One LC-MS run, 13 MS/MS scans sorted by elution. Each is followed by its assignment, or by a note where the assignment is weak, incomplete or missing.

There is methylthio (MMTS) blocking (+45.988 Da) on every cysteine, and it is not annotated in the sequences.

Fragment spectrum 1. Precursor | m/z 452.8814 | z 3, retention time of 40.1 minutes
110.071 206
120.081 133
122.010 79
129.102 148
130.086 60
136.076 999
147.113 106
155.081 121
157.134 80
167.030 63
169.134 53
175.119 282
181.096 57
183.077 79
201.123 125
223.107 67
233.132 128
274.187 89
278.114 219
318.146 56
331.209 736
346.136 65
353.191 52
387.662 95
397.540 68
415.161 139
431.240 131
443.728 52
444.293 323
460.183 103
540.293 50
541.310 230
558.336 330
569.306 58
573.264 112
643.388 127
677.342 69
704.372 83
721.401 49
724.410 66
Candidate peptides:
1) CQFAHGIHELR (fairly high, 90%)
Chemical formula: C58H89N19O15S2
Taxon: Rattus norvegicus
Marked peaks: imm H (110.071); imm F (120.081); a1 (122.010); y1 (175.119); y7^2 (431.240); y9^2 (540.293); y6 (724.410)

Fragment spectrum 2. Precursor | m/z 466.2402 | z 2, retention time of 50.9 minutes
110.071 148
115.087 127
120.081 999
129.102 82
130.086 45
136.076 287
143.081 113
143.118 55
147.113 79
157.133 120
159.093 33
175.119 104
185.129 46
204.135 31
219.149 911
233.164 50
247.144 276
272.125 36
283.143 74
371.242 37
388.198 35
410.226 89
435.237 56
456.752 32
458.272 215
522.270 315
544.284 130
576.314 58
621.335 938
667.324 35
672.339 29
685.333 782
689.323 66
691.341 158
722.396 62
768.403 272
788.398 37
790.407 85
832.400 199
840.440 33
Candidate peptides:
1) VFYSIM(+15.99)R (high, 99%)
Chemical formula: C43H66N10O11S
Taxon: Rattus norvegicus
Marked peaks: imm F (120.081); imm Y (136.076); y1 (175.119); a2 (219.149); b2 (247.144); y3-64 (371.242); y3 (435.237); y4-64 (458.272); y4 (522.270); y5-64 (621.335); y5-18 (667.324); y5 (685.333); y6-64 (768.403); y6 (832.400)

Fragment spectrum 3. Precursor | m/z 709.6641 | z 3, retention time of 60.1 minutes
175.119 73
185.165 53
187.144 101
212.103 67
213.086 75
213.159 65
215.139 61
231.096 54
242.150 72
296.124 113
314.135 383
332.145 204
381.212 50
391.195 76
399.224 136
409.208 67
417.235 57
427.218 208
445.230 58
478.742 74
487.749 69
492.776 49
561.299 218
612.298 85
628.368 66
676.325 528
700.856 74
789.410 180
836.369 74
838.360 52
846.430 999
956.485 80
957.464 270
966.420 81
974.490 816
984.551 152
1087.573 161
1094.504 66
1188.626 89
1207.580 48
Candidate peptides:
1) LDNLDEEWATEHANQVSR (low, 60%)
2) none of these (low, 40%)
Marked peaks: y1 (175.119); y14^2 (836.369)
Probable co-eluting peptide: ETTIQGLDGLSER, charge 2, m/z 709.86; its peaks: b2 (231.096); b3 (332.145); y3 (391.195); b4 (445.230); y5 (561.299); y6 (676.325); y7 (789.410); y8 (846.430); y9 (974.490); y10 (1087.573); y11 (1188.626)

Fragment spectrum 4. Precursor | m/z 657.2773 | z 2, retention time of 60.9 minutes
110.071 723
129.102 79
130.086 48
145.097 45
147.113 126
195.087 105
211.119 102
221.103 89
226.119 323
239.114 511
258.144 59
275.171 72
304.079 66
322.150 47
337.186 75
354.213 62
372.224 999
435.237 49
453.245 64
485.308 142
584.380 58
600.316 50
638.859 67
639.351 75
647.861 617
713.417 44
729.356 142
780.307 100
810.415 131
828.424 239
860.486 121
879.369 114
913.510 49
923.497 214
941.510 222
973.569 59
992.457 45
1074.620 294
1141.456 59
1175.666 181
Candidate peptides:
1) ATCLVDEEEMK (fairly high, 90%)
Chemical formula: C52H88N12O21S3
Taxon: Rattus norvegicus
Marked peaks: y1-18 (129.102); y1-17 (130.086); a2 (145.097); y1 (147.113); b3-18 (304.079); y6 (780.307); y7 (879.369); y8 (992.457); y9 (1141.456)

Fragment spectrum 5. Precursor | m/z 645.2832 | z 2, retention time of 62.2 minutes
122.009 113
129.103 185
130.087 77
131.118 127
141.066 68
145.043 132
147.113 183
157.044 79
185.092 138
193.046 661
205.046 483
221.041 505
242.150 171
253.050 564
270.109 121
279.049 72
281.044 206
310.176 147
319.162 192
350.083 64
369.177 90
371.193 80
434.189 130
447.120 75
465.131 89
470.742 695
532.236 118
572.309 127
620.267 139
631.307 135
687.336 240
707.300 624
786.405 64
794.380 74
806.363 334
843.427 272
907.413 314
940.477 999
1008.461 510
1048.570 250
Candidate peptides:
1) ACEPGVDYVYK (high, 99%)
Chemical formula: C57H84N12O18S2
Marked peaks: y1-18 (129.103); y1-17 (130.087); y1 (147.113); a2 (193.046); b2 (221.041); internal-CE (279.049); y2 (310.176); b3 (350.083); internal-PGVD (369.177); y8^2 (470.742); internal-PGVDY (532.236); y4 (572.309); internal-PGVDYV (631.307); y5 (687.336); y6 (786.405); y7 (843.427); y8 (940.477)
Probable co-eluting peptide: CMTTVSWDGDK, charge 2, m/z 644.76; its peaks: b2 (281.044); y3 (319.162); y4 (434.189); y5 (620.267); y6 (707.300); y7 (806.363); y8 (907.413); y9 (1008.461)

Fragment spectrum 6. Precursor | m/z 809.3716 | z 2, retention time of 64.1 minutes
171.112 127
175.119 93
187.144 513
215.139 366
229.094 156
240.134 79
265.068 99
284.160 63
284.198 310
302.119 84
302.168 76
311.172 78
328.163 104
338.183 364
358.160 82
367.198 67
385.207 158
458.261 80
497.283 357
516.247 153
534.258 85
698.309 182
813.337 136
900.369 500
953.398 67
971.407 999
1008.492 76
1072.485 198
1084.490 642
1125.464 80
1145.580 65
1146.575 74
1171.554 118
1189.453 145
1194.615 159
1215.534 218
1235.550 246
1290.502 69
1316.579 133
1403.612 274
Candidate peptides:
1) TLSTMIASDTSGDYR (fairly high, 90%)
Chemical formula: C66H108N18O27S
Taxon: Rattus norvegicus
Marked peaks: y1 (175.119); a2 (187.144); b2 (215.139); b3-18 (284.160); b3 (302.168); y2 (338.183); b4-18 (385.207); b5-18 (516.247); b5 (534.258); y6 (698.309); y7 (813.337); y8 (900.369); y9-18 (953.398); y9 (971.407); y10 (1084.490); y11 (1215.534); y12 (1316.579); y13 (1403.612)
Probable co-eluting peptide: VALVYGQM(+15.99)NEPPGAR, charge 2, m/z 809.41; its peaks: b2 (171.112); b3 (284.198); y5 (497.283); y10 (1072.485); y11 (1235.550)

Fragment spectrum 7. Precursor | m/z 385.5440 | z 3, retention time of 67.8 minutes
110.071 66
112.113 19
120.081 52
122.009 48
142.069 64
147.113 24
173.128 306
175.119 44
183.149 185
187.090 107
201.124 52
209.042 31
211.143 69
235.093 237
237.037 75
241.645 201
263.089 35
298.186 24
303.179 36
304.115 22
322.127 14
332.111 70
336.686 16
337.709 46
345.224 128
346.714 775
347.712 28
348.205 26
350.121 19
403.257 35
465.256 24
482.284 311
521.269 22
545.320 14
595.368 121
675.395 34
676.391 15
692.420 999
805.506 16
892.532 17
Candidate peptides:
1) LCSIPIHGIR (high, 99%)
Chemical formula: C50H87N15O12S2
Taxon: Rattus norvegicus
Marked peaks: imm H (110.071); internal-SI-28 (173.128); y1 (175.119); internal-IP-28 (183.149); internal-SI (201.124); internal-CS-28 (209.042); internal-IP (211.143); a2 (235.093); internal-CS (237.037); y4^2 (241.645); b2 (263.089); y5^2 (298.186); a3 (322.127); b3-18 (332.111); y3 (345.224); y6^2 (346.714); internal-PIH (348.205); b3 (350.121); y7^2 (403.257); y4-17 (465.256); y4 (482.284); y9^2 (521.269); y5 (595.368); y6-17 (675.395); y6 (692.420); y7 (805.506); y8 (892.532)

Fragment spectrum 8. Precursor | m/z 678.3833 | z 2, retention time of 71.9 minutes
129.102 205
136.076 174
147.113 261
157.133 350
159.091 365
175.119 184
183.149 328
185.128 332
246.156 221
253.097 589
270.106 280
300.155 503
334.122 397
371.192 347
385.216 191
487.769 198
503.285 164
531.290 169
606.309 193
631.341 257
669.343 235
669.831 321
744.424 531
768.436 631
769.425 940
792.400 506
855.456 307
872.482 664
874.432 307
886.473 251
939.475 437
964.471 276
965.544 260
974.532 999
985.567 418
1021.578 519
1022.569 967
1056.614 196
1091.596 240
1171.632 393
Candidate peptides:
1) LADALQLQDQLK (high, 99%)
Chemical formula: C59H102N16O20
Taxon: Rattus norvegicus
Marked peaks: y1-18 (129.102); y1 (147.113); a2 (157.133); b2 (185.128); b3 (300.155); b4 (371.192); y4 (503.285); y5 (631.341); y6 (744.424); y7-17 (855.456); y7 (872.482); y8 (985.567); y9 (1056.614); y10 (1171.632)

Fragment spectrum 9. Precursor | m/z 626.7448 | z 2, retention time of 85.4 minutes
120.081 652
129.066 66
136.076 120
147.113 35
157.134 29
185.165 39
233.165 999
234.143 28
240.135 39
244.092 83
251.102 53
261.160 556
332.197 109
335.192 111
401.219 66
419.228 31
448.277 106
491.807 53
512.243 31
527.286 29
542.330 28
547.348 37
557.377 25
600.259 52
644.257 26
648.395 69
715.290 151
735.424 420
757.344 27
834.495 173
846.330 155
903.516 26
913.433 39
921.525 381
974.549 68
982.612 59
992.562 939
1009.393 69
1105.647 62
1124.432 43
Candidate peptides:
1) GADYMDCLYR (fairly high, 90%)
Chemical formula: C52H77N13O17S3
Marked peaks: b2 (129.066); imm Y (136.076); b3 (244.092); y4 (600.259); y5 (715.290); y6 (846.330); y7 (1009.393)
Probable co-eluting peptide: FLASVSTVLTSK, charge 2, m/z 626.86; its peaks: y1 (147.113); y2 (234.143); b2 (261.160); b3 (332.197); y3 (335.192); b4 (419.228); y4 (448.277); y5 (547.348); y6 (648.395); y7 (735.424); y8 (834.495); y9 (921.525); y10 (992.562); y11 (1105.647)

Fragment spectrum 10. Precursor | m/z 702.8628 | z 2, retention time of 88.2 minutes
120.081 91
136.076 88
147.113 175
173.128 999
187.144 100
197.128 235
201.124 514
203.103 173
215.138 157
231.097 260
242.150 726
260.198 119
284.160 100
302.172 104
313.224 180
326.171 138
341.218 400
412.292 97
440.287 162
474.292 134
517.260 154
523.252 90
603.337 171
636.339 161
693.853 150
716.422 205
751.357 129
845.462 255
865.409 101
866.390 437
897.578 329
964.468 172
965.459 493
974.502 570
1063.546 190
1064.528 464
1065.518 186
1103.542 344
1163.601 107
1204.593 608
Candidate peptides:
1) SLTEEEIEDVLK (high, 99%)
Chemical formula: C60H101N13O25
Marked peaks: y1 (147.113); a2 (173.128); internal-LT-28 (187.144); internal-LT-18 (197.128); b2 (201.124); internal-TE-28 (203.103); internal-LT (215.138); internal-TE (231.097); y2 (260.198); b3-18 (284.160); b3 (302.172); y4 (474.292); y5 (603.337); precursor-18^2 (693.853); y6 (716.422); y7 (845.462); y8 (974.502); y9 (1103.542); y10 (1204.593)
Probable co-eluting peptide: GALVVVNDLGGDFK, charge 2, m/z 702.38; its peaks: b3 (242.150); b4 (341.218); b5 (440.287); y5 (523.252); y6 (636.339); y8 (865.409); y9 (964.468); y10 (1063.546)

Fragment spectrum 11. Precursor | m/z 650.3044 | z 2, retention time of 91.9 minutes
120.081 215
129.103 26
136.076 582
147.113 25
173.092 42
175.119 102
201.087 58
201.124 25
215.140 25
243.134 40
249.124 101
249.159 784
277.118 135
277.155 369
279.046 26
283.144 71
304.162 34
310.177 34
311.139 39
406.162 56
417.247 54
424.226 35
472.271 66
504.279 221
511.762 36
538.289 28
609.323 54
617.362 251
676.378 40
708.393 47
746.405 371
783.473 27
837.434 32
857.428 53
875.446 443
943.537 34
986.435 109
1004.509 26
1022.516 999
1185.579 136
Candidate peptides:
1) EAICEVALDYK (high, 99%)
Chemical formula: C56H90N12O19S2
Taxon: Rattus norvegicus
Marked peaks: y1-18 (129.103); imm Y (136.076); y1 (147.113); a2 (173.092); b2 (201.087); y2 (310.177); y4 (538.289); y5 (609.323); y6 (708.393); y7 (837.434); y8 (986.435)
Probable co-eluting peptide: LYFEELSLER, charge 2, m/z 649.84; its peaks: y1 (175.119); b2 (277.155); y2 (304.162); y3 (417.247); b3 (424.226); y4 (504.279); y5 (617.362); y6 (746.405); y7 (875.446); y8 (1022.516); y9 (1185.579)

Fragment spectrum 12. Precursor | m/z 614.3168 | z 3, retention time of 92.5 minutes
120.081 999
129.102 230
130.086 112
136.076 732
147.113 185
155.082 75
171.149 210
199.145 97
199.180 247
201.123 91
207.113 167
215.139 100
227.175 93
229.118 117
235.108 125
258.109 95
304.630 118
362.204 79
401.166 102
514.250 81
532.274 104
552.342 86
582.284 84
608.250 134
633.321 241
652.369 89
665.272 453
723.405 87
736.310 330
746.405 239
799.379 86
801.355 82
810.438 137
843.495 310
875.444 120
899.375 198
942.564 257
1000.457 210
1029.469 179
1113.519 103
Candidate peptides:
1) KYPLLIDVYAGPCSQK (fairly high, 90%)
Chemical formula: C84H133N19O23S2
Taxon: Rattus norvegicus
Marked peaks: y1-18 (129.102); y1-17 (130.086); imm Y (136.076); y1 (147.113); y5^2 (304.630); y3 (362.204); y5 (608.250); y6 (665.272); y7 (736.310); b7 (843.495); y8 (899.375); b8 (942.564)

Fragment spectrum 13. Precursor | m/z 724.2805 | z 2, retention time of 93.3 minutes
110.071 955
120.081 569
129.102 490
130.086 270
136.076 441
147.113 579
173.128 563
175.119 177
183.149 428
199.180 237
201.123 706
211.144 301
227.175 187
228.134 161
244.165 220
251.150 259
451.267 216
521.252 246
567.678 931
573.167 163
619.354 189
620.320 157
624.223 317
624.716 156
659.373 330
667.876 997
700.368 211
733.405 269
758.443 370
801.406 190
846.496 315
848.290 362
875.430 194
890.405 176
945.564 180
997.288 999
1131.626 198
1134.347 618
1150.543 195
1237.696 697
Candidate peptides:
1) SLLHCFQCCGAK (high, 99%)
Chemical formula: C58H94N16O15S6
Taxon: Rattus norvegicus
Marked peaks: imm H (110.071); imm F (120.081); y1-18 (129.102); y1-17 (130.086); y1 (147.113); a2 (173.128); internal-LL-28 (199.180); b2 (201.123); internal-LL (227.175); internal-LH (251.150); b4 (451.267); y9^2 (567.678); y5 (573.167); y10^2 (624.223); y7 (848.290); y8 (997.288); y9 (1134.347)

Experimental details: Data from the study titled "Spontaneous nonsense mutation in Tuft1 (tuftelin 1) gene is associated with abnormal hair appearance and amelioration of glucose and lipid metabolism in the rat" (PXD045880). The sample comes from Rattus norvegicus. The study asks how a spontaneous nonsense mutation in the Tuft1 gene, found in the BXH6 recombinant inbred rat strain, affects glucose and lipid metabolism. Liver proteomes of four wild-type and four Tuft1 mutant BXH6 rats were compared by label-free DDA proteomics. Sample details: strain: BXH6 recombinant inbred; material: liver; genotype: Tuft1 nonsense mutant. Protein digestion was performed with trypsin. For these measurements the instrument was Orbitrap Exploris 480 and fragmentation was done by HCD.